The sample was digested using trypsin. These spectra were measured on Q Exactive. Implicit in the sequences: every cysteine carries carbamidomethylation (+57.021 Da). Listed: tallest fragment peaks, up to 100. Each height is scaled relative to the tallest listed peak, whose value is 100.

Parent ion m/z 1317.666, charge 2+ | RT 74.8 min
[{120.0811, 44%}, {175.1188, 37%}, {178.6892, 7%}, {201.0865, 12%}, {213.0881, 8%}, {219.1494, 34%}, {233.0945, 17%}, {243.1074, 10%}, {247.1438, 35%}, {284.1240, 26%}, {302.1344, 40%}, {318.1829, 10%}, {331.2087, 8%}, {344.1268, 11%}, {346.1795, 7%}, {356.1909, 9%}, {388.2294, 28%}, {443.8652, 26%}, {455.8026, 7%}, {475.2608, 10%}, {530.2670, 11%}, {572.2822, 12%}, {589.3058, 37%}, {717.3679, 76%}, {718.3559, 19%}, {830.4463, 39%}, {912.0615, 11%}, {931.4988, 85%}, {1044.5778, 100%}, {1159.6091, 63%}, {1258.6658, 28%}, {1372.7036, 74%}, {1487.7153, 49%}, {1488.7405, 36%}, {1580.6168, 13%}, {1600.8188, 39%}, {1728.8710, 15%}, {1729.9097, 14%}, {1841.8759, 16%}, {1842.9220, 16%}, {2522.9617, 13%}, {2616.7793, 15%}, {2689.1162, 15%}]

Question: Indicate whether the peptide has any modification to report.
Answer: Nope.

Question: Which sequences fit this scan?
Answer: {"FVAETMLNQLDNVDLTIQNSGGVR": 0.99}

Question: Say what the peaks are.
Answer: imm(F) (120.0811); y1 (175.1188); int(AE) (201.0865); a2 (219.1494); int(TM) (233.0945); int(NQ) (243.1074); b2 (247.1438); int(AET-H2O) (284.1240); int(AET) (302.1344); b3 (318.1829); y3 (331.2087); int(TML) (346.1795); int(LNQ) (356.1909); y4 (388.2294); y5 (475.2608); b5-H2O (530.2670); y6-NH3 (572.2822); y6 (589.3058); y7 (717.3679); y8 (830.4463); y9 (931.4988); y10 (1044.5778); y11 (1159.6091); y12 (1258.6658); y13 (1372.7036); y14 (1487.7153); y15 (1600.8188); y16 (1728.8710); y17 (1842.9220)

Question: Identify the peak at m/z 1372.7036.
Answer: Peak m/z 1372.7036 -> y13: the last 13 residues (NVDLTIQNSGGVR), charge 1+.

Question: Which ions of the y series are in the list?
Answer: y1, y3, y4, y5, y6, y7, y8, y9, y10, y11, y12, y13, y14, y15, y16 and y17.

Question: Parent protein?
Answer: NAD nucleotidase (nadN, A0AAE6ISJ6, Treponema phagedenis), residues 414 to 437.